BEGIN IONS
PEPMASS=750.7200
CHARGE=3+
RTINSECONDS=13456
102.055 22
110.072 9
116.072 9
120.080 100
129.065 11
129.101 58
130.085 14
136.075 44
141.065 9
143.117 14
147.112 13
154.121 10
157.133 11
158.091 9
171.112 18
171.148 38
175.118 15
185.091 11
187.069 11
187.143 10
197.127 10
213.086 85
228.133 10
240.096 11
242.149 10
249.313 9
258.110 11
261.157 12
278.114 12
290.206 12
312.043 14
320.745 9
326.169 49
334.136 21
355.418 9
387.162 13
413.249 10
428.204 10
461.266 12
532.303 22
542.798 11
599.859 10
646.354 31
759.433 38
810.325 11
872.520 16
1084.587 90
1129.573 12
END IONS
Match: QQFEGYGLEIPDILNASNLK picked at isotope +1 [probable]
Mods: none; Chemical formula: C101H157N25O33; Calculated mass: 2248.1376 Da; Bond coverage: 8 of 19; Protein: Translation machinery-associated protein 16 (TMA16, Q96EY4); Species: Homo sapiens; Precursor neutral mass: 2249.138 Da (M+1 peak); Stretches of unproven order: Q1-G7, L8-I10, P11-D12, S17-L19
Peak identities:
147.112 y(1) +K
461.266 y(4) +SNL
532.303 y(5) +A
646.354 y(6) +N
759.433 y(7) +L
872.520 y(8) +I
1084.587 y(10) +PD
542.798 y(10)++
810.325 b(7)
129.101 y(1)-H2O
130.085 y(1)-NH3
240.096 b(2)-NH3
387.162 b(3)-NH3
143.117 int. GL-CO
171.112 int. GL
185.091 int. PD-CO
187.069 int. EG
213.086 int. PD
228.133 int. LN
278.114 int. GYG
326.169 int. IPD
334.136 int. FEG
102.055 imm(E)
120.080 imm(F)
136.075 imm(Y)

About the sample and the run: This one is from Homo sapiens. Sample conditions: strain: HUVEC (primary human umbilical vein endothelial cells); material: endothelial cells; treatment: interleukin 1-beta; extract: nuclear protein fraction; method: label-free DDA, Q Exactive. The digestion used trypsin. Dissociation method: HCD.